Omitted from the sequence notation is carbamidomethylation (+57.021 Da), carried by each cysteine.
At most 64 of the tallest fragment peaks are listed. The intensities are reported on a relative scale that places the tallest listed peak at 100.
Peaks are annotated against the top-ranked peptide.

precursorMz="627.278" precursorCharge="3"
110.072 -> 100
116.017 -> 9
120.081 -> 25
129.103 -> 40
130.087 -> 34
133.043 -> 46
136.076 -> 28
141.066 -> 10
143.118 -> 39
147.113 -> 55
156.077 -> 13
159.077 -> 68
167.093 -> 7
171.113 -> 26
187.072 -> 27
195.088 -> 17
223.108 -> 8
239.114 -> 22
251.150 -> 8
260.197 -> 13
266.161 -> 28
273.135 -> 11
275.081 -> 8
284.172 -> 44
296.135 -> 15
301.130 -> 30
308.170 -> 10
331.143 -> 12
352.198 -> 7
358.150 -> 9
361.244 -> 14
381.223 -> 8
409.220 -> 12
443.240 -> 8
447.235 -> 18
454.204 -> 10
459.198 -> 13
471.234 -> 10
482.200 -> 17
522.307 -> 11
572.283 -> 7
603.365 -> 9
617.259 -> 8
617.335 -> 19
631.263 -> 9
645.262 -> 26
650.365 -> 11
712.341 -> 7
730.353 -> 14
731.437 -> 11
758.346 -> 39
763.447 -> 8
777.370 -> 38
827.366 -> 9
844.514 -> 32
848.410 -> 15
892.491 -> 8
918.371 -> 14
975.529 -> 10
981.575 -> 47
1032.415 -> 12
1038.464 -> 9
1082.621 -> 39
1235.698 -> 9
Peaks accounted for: 110.072 [H immonium] | 129.103 [y1-H2O] | 130.087 [y1-NH3] | 133.043 [C(cam) immonium] | 136.076 [Y immonium] | 143.118 [GL-CO internal] | 147.113 [y1] | 159.077 [a2] | 167.093 [GH-CO internal] | 171.113 [GL internal] | 187.072 [b2] | 195.088 [GH internal] | 266.161 [y2-H2O] | 273.135 [HY-CO internal] | 275.081 [CN internal] | 284.172 [y2] | 296.135 [TGH internal] | 301.130 [HY internal] | 331.143 [CGL internal] | 358.150 [GHY internal] | 447.235 [y3] | 454.204 [a5] | 459.198 [TGHY internal] | 471.234 [GHYL internal] | 482.200 [b5] | 617.335 [y5] | 645.262 [b6] | 730.353 [a7] | 758.346 [b7] | 777.370 [y6] | 848.410 [y7] | 918.371 [b8] | 1032.415 [b9]
Peptide matches:
- DATGHYLCNACGLYHK (confidence 99%)
Mods: only the fixed ones
Matched intensity: 68%
Bonds covered: 11 of 15
Precursor neutral mass: 1878.812 Da
Order taken from the database: D1-A2, T3-H5, G12-L13

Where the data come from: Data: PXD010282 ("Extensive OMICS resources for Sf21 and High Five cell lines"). The study covers Spodoptera frugiperda and Trichoplusia ni. Sample details: strain: Sf21; material: cells; extract: tryptic peptides, high pH reversed-phase prefractionated; method: MaxQuant Andromeda peak list, HCD FTMS. For digestion, trypsin was used. These are deconvoluted peaks, so an ion of higher charge, the precursor included, can appear at its 1+ m/z.